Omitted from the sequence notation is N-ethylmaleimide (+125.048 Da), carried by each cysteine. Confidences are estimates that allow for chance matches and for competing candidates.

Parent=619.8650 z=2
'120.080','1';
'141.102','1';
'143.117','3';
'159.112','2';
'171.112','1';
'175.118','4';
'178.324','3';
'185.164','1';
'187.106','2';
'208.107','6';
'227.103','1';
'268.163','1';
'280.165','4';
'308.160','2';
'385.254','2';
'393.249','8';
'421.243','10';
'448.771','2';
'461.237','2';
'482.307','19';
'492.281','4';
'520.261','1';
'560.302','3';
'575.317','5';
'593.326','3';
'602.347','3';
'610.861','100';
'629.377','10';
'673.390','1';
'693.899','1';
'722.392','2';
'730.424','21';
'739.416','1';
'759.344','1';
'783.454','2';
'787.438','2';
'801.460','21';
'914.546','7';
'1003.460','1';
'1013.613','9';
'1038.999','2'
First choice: QPVLATFPPLR
Confidence: 0.99
PTMs: none
Formula: C59H95N15O14
Monoisotopic mass: 1237.7183 Da
Share of listed intensity explained: 81%
Observed mass: 1237.715 Da
Identified fragments:
120.080	imm F
175.118	y1
208.107	b2-H2O
308.160	b3-NH3
385.254	y3
421.243	b4-NH3
448.771	y8-H2O²⁺
482.307	y4
492.281	b5-NH3
593.326	b6-NH3
610.861	parent-H2O²⁺
629.377	y5
730.424	y6
739.416	b7-H2O
783.454	y7-H2O
801.460	y7
914.546	y8
1013.613	y9

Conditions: The study's record names Yarrowia lipolytica and Rhodotorula toruloides. Sample details: strain: IFO0880; material: cells; method: label-free data-dependent acquisition, Orbitrap Fusion Lumos. Proteolysis was carried out with trypsin. Spectra were acquired by HCD fragmentation.